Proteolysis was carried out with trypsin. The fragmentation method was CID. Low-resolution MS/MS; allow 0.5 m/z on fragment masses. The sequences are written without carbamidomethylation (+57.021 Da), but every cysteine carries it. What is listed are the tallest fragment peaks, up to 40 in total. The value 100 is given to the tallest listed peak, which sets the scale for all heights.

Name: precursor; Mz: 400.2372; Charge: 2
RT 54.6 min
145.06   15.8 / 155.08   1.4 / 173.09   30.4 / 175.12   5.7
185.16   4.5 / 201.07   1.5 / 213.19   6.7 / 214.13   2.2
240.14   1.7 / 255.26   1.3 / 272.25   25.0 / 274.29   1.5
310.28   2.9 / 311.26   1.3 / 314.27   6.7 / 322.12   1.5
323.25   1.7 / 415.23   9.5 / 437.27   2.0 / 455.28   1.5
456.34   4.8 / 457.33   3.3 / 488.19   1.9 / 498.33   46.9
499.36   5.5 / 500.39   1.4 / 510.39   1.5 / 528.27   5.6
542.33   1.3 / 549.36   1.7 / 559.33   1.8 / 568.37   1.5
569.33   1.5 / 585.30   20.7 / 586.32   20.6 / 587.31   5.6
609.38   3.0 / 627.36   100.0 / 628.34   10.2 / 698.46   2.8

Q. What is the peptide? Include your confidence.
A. {"TAEILPR": "99%"}

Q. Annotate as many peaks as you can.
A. 627.36: y5; 498.33: y4; 173.09: b2; 272.25: y2; 145.06: a2; 628.34: y5 iso1; 415.23: b4; 314.27: y5^2+; 175.12: y1; 528.27: b5; 499.36: y4 iso1; 609.38: y5-H2O; 698.46: y6

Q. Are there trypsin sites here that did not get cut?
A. No.

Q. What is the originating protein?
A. Transglycosylase SLT domain-containing protein (AZI86_00750, A0A150WMK0, Bdellovibrio bacteriovorus), residues 121 to 127 (other genes whose proteins hold it: 1).

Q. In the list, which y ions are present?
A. y1, y2, y4, y5 and y6.

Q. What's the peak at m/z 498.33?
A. m/z 498.33 represents y4, namely the last 4 residues (ILPR), charge 1+.